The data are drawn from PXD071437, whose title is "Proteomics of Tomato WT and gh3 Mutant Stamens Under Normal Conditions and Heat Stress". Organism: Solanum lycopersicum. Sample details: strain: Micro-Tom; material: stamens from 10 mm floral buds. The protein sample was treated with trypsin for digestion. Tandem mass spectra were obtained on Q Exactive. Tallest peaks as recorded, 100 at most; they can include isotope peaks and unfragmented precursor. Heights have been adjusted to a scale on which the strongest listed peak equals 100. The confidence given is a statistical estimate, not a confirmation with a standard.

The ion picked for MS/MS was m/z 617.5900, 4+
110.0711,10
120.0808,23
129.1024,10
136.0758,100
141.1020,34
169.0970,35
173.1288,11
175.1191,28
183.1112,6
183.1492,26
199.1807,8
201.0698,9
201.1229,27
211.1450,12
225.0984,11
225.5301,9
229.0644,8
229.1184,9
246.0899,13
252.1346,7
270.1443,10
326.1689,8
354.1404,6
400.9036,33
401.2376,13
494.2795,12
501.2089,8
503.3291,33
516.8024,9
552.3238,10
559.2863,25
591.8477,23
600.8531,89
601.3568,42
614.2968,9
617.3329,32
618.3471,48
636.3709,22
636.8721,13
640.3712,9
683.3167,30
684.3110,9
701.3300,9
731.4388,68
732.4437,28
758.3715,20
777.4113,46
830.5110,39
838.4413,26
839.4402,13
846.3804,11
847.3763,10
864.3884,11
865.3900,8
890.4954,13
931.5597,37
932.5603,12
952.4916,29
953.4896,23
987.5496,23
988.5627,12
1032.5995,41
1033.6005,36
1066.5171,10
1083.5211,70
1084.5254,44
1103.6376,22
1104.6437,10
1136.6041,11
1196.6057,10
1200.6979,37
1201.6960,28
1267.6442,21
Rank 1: MNNLREPLDIAPATTVLDSLKR, 0.99
Mods: none; Formula: C106H183N31O34S; Calculated monoisotopic mass: 2466.3264 Da; Precursor mass error: +1.8 ppm; Protein match: phosphoribosylformylglycinamidine synthase (LOC101268249, A0A3Q7FPU6); Residues: 771-792; Residues whose order the peaks leave open: M1-N2, N3-E6, P7-D9, L17-D18, S19-K21
Annotated peaks: 175.1191: y(1), 503.3291: y(4), 731.4388: y(6), 830.5110: y(7), 931.5597: y(8), 1032.5995: y(9), 516.8024: y(9) 2+, 1103.6376: y(10), 552.3238: y(10) 2+, 1200.6979: y(11), 600.8531: y(11) 2+, 400.9036: y(11) 3+, 636.3709: y(12) 2+, 246.0899: b(2), 758.3715: b(6), 1083.5211: b(9), 1196.6057: b(10), 1267.6442: b(11), 591.8477: y(11)-H2O 2+, 229.0644: b(2)-NH3, 141.1020: int AP-CO, 169.0970: int AP, 173.1288: int TV-CO, 183.1112: int TV-H2O, 183.1492: int PL-CO, 201.1229: int TV, 211.1450: int PL, 229.1184: int LD, 252.1346: int PAT-H2O, 270.1443: int PAT, 326.1689: int PLD, 401.2376: y(11) 3+ 13C, 601.3568: y(11) 2+ 13C, 636.8721: y(12) 2+ 13C, 732.4437: y(6) 13C, 932.5603: y(8) 13C, 1033.6005: y(9) 13C, 1084.5254: b(9) 13C, 1104.6437: y(10) 13C, 1201.6960: y(11) 13C